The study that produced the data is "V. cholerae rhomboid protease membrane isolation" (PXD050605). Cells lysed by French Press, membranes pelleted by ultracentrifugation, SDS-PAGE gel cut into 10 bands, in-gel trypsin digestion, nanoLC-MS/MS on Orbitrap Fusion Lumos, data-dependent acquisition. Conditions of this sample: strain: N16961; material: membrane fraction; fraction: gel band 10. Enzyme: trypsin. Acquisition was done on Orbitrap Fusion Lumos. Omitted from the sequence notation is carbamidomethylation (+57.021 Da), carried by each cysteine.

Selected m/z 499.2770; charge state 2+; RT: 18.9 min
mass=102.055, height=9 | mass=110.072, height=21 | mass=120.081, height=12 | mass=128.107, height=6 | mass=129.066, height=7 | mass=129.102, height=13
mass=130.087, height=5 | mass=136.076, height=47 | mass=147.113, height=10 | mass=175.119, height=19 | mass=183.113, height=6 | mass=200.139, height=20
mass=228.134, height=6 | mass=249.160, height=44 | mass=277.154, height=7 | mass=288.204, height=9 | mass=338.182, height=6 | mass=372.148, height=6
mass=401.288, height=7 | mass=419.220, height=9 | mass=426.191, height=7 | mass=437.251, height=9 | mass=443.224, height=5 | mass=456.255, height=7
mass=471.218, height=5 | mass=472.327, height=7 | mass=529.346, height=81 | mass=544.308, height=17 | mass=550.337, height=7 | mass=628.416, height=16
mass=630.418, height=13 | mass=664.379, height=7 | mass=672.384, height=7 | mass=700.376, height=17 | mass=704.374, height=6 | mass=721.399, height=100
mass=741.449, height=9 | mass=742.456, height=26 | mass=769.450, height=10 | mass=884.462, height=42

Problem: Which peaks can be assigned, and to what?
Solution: 136.076 (Imm-Y), 175.119 (y(1)), 200.139 (internal NL-CO), 228.134 (internal NL), 249.160 (a(2)), 277.154 (b(2)), 338.182 (y(2)), 437.251 (y(3)), 550.337 (y(4)), 664.379 (y(5)), 704.374 (y(6)-NH3), 721.399 (y(6)), 884.462 (y(7))

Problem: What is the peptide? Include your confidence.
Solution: LYGNLVYR
Estimated confidence: 0.99

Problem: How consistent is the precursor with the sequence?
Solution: By calculation the m/z is 499.2769, which means an error of +0.2 ppm.

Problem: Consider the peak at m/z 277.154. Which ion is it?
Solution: m/z 277.154 is due to b(2), that is, the first 2 residues (LY), charge 1+.

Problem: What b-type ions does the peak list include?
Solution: b2.